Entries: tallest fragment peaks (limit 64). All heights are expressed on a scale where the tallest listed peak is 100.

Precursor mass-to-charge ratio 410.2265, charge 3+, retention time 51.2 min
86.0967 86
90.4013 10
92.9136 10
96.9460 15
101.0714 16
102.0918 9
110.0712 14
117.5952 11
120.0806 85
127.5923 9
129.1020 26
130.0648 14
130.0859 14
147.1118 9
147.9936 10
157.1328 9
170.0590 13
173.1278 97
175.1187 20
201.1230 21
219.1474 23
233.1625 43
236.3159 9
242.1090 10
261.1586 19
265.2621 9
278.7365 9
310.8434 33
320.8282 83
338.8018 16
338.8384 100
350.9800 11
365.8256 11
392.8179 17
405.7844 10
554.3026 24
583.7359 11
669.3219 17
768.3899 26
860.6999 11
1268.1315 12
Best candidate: TVLFVDEIHR - 99%
Modified residues: none | Error: -2.8 ppm | Matched intensity: 39% | Backbone bonds with an ion: 5 of 9 | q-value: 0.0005 | Source protein: Replication-associated recombination protein A (NITMOv2_4058, A0A0K2GIL3) | Species: Nitrospira moscoviensis | Observed mass: 1227.658 Da | Order taken from the database: T1-V2, L3-F4, E7-H9
Assigned peaks:
86.0967 86 Imm-L/I
90.4013 10 ?
92.9136 10 ?
96.9460 15 ?
101.0714 16 ?
102.0918 9 ?
110.0712 14 Imm-H
117.5952 11 ?
120.0806 85 Imm-F
127.5923 9 ?
129.1020 26 ?
130.0648 14 ?
130.0859 14 ?
147.1118 9 ?
147.9936 10 ?
157.1328 9 ?
170.0590 13 ?
173.1278 97 a2+
175.1187 20 y1+
201.1230 21 b2+
219.1474 23 ?
233.1625 43 ?
236.3159 9 ?
242.1090 10 ?
261.1586 19 ?
265.2621 9 ?
278.7365 9 ?
310.8434 33 ?
320.8282 83 ?
338.8018 16 ?
338.8384 100 ?
350.9800 11 ?
365.8256 11 ?
392.8179 17 ?
405.7844 10 ?
554.3026 24 y4+
583.7359 11 ?
669.3219 17 y5+
768.3899 26 y6+
860.6999 11 ?
1268.1315 12 ?

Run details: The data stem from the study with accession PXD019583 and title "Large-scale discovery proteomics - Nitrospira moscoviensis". Sampled organism(s): Nitrospira moscoviensis. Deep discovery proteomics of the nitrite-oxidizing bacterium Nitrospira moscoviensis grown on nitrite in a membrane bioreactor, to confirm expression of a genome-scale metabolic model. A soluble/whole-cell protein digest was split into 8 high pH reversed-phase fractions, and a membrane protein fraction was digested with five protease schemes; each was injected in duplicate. Experimental condition: run type: fraction series; strain: M-1; genome: NZ_CP011801.1; material: cells; medium: NOB mineral salts medium with nitrite; setting: membrane bioreactor, steady state; extract: soluble protein fraction, high pH reversed-phase fractionated; fraction: high pH fraction 8. Cleavage enzyme: trypsin. Acquisition instrument: Q Exactive.